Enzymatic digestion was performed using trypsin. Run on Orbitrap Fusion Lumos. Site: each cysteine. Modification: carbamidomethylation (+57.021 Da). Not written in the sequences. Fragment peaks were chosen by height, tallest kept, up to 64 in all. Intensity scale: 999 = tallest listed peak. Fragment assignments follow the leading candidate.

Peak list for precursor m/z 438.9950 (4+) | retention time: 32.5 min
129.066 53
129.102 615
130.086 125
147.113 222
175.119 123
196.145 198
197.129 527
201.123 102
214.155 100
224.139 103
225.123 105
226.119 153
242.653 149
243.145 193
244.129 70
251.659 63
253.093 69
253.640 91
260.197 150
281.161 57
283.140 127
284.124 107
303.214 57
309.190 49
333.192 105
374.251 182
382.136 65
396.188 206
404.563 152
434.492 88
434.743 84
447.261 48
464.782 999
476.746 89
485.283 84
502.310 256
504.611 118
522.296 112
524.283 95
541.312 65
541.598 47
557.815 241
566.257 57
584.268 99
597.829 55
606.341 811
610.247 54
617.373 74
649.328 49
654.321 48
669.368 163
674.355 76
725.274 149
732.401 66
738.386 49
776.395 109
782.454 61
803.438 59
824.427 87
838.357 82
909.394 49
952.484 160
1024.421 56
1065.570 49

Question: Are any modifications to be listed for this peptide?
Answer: Negative.

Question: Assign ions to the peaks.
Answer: 129.102 y1-H2O, 130.086 y1-NH3, 147.113 y1, 214.155 a2, 224.139 b2-H2O, 225.123 b2-NH3, 244.129 int. DK, 260.197 y2, 281.161 b3-H2O, 284.124 int. PAD, 396.188 b4-H2O, 404.563 y11 3+, 434.492 prec-H2O 4+, 434.743 prec-NH3 4+, 447.261 y12 3+, 464.782 y8 2+, 504.611 y14 3+, 522.296 y9 2+, 524.283 b5-H2O, 557.815 y10 2+, 597.829 y11-NH3 2+, 606.341 y11 2+, 654.321 int. PADVRD, 674.355 b13-H2O 2+, 738.386 b14-H2O 2+

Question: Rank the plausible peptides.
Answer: QLGDKPADVRDVAQLK
Chance of being right: 99%

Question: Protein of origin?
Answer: Phosphoribosylformylglycinamidine synthase (purL, Q8XA46), residues 849 to 864.